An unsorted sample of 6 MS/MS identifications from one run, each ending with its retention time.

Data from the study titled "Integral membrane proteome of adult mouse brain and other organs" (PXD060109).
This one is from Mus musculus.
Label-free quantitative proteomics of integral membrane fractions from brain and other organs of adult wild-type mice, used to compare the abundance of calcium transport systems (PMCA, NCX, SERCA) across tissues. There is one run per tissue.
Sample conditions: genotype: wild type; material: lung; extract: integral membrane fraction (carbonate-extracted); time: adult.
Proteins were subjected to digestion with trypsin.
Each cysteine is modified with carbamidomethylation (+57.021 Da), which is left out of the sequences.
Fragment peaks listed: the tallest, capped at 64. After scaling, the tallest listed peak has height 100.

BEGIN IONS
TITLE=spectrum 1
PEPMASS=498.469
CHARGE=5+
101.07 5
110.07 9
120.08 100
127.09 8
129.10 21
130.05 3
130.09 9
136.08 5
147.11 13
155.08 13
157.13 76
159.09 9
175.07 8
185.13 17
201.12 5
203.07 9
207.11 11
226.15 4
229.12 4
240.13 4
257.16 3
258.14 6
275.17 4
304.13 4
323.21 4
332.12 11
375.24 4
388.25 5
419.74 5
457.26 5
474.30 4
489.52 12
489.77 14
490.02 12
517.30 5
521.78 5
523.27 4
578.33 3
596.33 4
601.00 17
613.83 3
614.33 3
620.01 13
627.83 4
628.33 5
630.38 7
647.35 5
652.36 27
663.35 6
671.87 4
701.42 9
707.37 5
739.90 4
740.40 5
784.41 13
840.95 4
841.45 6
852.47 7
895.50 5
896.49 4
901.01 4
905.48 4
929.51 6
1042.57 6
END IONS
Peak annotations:
- y1, 147.11
- y2, 275.17
- y3, 388.25
- y4, 517.30
- y5, 630.38
- y6, 701.42
- y7(2+), 419.74
- y8, 895.50
- y9, 1042.57
- y9(2+), 521.78
- y10(2+), 578.33
- y12(2+), 739.90
- y14(2+), 852.47
- y15(2+), 901.01
- y15(3+), 601.00
- y16(2+), 929.51
- y16(3+), 620.01
- y17(3+), 652.36
- b2, 185.13
- y1-H2O, 129.10
- y1-NH3, 130.09
- y2-H2O, 257.16
- y2-NH3, 258.14
- a2, 157.13
- internal PG-CO, 127.09
- internal PG, 155.08
- internal DS-CO, 175.07
- internal LD-CO, 201.12
- internal DS, 203.07
- internal PK, 226.15
- internal LD, 229.12
- internal PPK, 323.21
- imm(Q), 101.07
- imm(H), 110.07
- imm(F), 120.08
- imm(W), 159.09
- y12(2+)+i, 740.40
Top hit: ALDSFPGPPKHWLFGHALEIQK (prob. 0.99)
Elution time: 113.5 minutes

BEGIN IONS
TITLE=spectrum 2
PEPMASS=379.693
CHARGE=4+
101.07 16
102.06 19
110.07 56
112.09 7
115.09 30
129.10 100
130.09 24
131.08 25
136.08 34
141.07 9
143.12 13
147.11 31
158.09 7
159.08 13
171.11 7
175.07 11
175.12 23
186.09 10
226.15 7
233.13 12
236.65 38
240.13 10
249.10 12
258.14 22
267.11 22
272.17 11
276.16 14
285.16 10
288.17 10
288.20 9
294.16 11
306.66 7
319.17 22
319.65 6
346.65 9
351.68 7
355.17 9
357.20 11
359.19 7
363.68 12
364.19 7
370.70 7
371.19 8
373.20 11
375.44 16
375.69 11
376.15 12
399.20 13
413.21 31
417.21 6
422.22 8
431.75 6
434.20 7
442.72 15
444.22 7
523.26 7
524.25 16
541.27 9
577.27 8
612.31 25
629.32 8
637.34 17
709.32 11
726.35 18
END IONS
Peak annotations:
- y1, 147.11
- y2, 276.16
- y3, 413.21
- y4, 541.27
- y5, 612.31
- y5(2+), 306.66
- y6, 726.35
- y6(2+), 363.68
- y7(2+), 399.20
- y8(2+), 442.72
- b2(2+), 129.10
- y1-NH3, 130.09
- y2-H2O, 258.14
- y4-H2O, 523.26
- y4-NH3, 524.25
- y6-NH3, 709.32
- y6-NH3(2+), 355.17
- y8-NH3(2+), 434.20
- b6-NH3(2+), 351.68
- b8-NH3(2+), 444.22
- precursor-NH3(4+), 375.44
- internal SA-CO, 131.08
- internal SA-H2O, 141.07
- internal AN-CO, 158.09
- internal SA, 159.08
- internal AN, 186.09
- internal KP, 226.15
- internal HE-H2O, 249.10
- internal HE, 267.11
- internal PYD, 376.15
- imm(Q), 101.07
- imm(E), 102.06
- imm(H), 110.07
- imm(Y), 136.08
Top hit: KKPYDSANAQHEK (prob. 0.99)
Elution time: 14.7 minutes

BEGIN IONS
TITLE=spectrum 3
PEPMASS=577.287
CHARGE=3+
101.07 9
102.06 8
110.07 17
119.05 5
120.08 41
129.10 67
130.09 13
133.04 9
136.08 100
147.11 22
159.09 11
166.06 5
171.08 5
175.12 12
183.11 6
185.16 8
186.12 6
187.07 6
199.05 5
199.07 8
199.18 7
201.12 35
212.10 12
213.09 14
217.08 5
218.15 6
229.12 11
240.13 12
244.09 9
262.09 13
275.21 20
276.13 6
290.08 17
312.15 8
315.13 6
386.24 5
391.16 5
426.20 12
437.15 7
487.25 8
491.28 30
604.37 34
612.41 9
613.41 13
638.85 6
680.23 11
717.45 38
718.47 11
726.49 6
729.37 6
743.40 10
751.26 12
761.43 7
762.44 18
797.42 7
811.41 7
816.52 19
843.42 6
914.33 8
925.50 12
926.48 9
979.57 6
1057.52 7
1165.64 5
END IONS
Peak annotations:
- y1, 147.11
- y2, 275.21
- y4, 491.28
- y5, 604.37
- y6, 717.45
- y7, 816.52
- y8, 979.57
- y10, 1165.64
- b2, 290.08
- b3, 437.15
- b5, 680.23
- b6, 751.26
- b7, 914.33
- y1-H2O, 129.10
- y1-NH3, 130.09
- y3-H2O, 386.24
- y11-NH3(2+), 638.85
- a1, 133.04
- a2, 262.09
- internal LS-H2O, 183.11
- internal DA, 187.07
- internal SE-H2O, 199.07
- internal LS, 201.12
- internal SE, 217.08
- internal QD, 244.09
- internal FQ, 276.13
- internal QDA, 315.13
- internal FQD, 391.16
- imm(Q), 101.07
- imm(E), 102.06
- imm(F), 120.08
- imm(Y), 136.08
Top hit: CEFQDAYVLLSEKK (prob. 0.99)
Elution time: 102.1 minutes

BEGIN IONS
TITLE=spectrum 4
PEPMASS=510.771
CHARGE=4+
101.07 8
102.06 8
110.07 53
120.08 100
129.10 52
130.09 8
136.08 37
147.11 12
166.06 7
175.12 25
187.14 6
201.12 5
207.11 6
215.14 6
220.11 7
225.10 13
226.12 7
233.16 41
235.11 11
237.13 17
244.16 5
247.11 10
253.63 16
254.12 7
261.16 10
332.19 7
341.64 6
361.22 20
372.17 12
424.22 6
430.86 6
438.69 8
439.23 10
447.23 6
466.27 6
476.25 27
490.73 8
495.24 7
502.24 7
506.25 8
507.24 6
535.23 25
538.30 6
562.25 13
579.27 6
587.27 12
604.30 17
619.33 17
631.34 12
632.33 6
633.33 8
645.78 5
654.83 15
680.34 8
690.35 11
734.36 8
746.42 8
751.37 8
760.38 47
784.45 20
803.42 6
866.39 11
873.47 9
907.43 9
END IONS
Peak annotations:
- y1, 175.12
- y4, 447.23
- y5, 562.25
- y6, 690.35
- y8(2+), 466.27
- y11(2+), 654.83
- b4, 506.25
- b4(2+), 253.63
- b5, 619.33
- b5(3+), 207.11
- b7(2+), 424.22
- imm(H), 110.07
- imm(F), 120.08
Top hit: HRPDLIDFDKLKDSNAR (prob. 0.99)
Elution time: 75.0 minutes

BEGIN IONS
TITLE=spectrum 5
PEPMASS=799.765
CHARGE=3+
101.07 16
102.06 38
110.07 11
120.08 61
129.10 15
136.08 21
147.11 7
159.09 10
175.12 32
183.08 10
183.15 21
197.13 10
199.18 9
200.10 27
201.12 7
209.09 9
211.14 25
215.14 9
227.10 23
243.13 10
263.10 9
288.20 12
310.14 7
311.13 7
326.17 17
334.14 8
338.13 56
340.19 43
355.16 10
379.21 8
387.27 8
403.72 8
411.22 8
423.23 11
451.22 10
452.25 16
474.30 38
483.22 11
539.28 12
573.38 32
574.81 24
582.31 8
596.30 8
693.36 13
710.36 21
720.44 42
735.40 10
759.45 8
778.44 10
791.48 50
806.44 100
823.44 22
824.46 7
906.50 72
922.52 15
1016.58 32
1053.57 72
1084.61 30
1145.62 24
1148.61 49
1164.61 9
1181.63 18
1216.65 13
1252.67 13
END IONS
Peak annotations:
- y1, 175.12
- y2, 288.20
- y3, 387.27
- y4, 474.30
- y6, 720.44
- y7, 791.48
- y8, 906.50
- y9, 1053.57
- y10, 1181.63
- y11, 1252.67
- b2, 211.14
- b7, 735.40
- b8, 806.44
- b10, 1016.58
- b11, 1145.62
- b12, 1216.65
- y10-NH3, 1164.61
- y10-H2O(2+), 582.31
- a2, 183.15
- a8, 778.44
- internal AQ, 200.10
- internal PE-H2O, 209.09
- internal LE-CO, 215.14
- internal PE, 227.10
- internal LE, 243.13
- internal FD, 263.10
- internal FDA, 334.14
- internal LPE, 340.19
- internal PEQ, 355.16
- internal PEQGA, 483.22
- internal PLEAQ, 539.28
- imm(Q), 101.07
- imm(E), 102.06
- imm(F), 120.08
Top hit: LPLPEQGAPLEAQFDAFVSVLR (prob. 0.99)
Elution time: 142.6 minutes

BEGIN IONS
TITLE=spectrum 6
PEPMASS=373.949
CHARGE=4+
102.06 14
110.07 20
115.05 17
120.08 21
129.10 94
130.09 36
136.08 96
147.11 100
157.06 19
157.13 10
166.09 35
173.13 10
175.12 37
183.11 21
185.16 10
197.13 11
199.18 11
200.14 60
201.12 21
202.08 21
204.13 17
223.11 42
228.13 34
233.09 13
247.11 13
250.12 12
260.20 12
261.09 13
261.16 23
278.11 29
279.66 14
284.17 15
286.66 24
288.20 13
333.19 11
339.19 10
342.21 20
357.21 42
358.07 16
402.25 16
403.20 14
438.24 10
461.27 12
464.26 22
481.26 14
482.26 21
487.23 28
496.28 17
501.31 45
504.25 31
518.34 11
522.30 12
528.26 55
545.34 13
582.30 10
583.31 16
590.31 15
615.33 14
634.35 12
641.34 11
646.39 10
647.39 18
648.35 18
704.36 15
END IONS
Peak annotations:
- y1, 147.11
- y4, 461.27
- y5, 590.31
- y6, 704.36
- y7(2+), 403.20
- b3, 333.19
- b5, 504.25
- y1-H2O, 129.10
- y1-NH3, 130.09
- b5-NH3, 487.23
- imm(E), 102.06
- imm(F), 120.08
Top hit: KGFGNIATNEDAKK (prob. 0.99)
Elution time: 37.7 minutes